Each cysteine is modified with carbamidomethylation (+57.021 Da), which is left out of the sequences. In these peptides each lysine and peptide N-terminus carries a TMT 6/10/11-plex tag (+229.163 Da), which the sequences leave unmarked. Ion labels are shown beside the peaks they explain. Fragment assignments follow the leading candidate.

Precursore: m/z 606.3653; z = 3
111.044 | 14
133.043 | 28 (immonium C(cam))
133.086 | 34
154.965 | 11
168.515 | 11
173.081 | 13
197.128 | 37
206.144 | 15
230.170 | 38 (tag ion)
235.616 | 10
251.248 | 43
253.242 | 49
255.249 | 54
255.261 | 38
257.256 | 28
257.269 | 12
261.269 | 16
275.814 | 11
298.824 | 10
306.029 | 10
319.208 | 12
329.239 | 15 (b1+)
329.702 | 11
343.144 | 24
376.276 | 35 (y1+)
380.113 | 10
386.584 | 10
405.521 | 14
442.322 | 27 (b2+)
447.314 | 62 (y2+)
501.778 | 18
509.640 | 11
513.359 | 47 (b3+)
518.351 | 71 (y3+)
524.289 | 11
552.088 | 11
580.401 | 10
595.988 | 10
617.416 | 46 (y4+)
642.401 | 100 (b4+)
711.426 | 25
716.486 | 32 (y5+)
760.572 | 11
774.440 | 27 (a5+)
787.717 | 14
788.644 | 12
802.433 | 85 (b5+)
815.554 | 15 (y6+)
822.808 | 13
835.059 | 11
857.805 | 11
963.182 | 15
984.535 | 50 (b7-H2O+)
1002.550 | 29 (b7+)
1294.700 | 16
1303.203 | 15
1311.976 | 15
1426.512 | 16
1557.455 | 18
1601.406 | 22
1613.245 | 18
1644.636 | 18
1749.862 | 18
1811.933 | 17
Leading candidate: VLAECISVVVAAK
Confidence: very likely, 90%
Chemical formula: C76[13C]8H147N17[15N]2O22S
Calculated monoisotopic mass: 1816.0898 Da
Error: -8.6 ppm
Intensity explained: 45%
Source protein: Hemoglobin subunit epsilon 1 (A0A3Q2D152)
Residues: 106-118
Order not fixed by the main ion series: I6-S7

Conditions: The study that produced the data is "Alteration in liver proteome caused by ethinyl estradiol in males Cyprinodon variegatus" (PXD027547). organism=Cyprinodon variegatus. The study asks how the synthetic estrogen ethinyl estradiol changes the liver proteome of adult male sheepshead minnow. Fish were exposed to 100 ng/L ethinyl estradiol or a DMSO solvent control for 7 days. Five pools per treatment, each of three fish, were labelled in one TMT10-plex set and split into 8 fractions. Protease: trypsin. The instrument was LTQ Orbitrap Elite.